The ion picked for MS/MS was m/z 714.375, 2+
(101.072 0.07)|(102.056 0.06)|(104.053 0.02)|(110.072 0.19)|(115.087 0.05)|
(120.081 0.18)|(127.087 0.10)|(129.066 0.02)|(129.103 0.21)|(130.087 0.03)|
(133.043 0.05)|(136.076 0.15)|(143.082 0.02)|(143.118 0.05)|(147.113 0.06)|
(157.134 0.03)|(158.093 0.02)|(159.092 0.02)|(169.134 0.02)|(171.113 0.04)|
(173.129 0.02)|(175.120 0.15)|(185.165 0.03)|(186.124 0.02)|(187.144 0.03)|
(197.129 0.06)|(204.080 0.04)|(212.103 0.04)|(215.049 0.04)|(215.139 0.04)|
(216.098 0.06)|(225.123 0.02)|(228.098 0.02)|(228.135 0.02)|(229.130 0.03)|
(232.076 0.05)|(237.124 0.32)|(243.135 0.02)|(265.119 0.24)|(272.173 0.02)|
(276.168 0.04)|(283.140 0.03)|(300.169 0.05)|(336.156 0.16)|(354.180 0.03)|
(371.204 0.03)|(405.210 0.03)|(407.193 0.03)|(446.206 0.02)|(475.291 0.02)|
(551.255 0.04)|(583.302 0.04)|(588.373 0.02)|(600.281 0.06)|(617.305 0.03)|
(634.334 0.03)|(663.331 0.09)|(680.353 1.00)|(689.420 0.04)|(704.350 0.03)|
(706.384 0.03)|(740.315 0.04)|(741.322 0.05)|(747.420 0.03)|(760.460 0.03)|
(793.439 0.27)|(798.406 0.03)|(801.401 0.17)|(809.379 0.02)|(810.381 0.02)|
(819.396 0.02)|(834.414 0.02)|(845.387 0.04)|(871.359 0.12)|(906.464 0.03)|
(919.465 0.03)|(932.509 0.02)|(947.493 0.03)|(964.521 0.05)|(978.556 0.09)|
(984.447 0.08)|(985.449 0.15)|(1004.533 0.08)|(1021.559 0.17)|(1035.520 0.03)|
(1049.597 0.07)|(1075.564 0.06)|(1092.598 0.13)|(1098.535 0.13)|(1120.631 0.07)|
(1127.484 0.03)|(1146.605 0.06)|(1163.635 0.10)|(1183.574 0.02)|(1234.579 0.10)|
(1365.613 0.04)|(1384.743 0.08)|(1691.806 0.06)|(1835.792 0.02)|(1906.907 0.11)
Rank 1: TYAAGK[+43.0058]IPGGFFR [90%]
PTMs: carbamylation on K6; Share of listed intensity explained: 50%; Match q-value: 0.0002; From protein: Polyribonucleotide nucleotidyltransferase (pnp, A0ABD0BLY5); Species: Enterobacter cloacae; Observed mass: 1426.735 Da; Residues the ladder does not order: T1-Y2, G5-K6, G9-F12
Identified fragments: 175.120: y1 +R, 583.302: y5, 680.353: y6 +P, 793.439: y7 +I, 1021.559: y9 +GK[+43.0058], 1092.598: y10 +A, 1163.635: y11 +A, 265.119: b2 +TY, 336.156: b3 +A, 407.193: b4 +A, 158.093: y1-NH3, 663.331: y6-NH3, 1004.533: y9-NH3, 1075.564: y10-NH3, 1146.605: y11-NH3, 446.206: b5-H2O, 617.305: b6-H2O, 237.124: a2, 101.072: internal AG-CO, 115.087: internal AA-CO, 129.066: internal AG, 143.082: internal AA, 212.103: internal PGG, 229.130: internal GK[+43.0058], 300.169: internal AGK[+43.0058], 371.204: internal AAGK[+43.0058], 120.081: imm(F), 136.076: imm(Y)

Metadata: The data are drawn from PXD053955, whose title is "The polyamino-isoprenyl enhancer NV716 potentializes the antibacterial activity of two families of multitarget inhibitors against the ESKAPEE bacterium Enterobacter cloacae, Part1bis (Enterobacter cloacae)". The specimen is from Enterobacter cloacae. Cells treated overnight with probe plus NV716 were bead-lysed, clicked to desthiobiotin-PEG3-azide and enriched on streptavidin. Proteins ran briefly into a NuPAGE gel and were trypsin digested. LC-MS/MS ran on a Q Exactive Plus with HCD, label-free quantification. Sample conditions: strain: ATCC 23355; material: cell lysate; extract: streptavidin enrichment of click-labelled proteins. enzyme=trypsin. Acquired on Q Exactive Plus. Note that fragments of known charge are reported as if singly charged.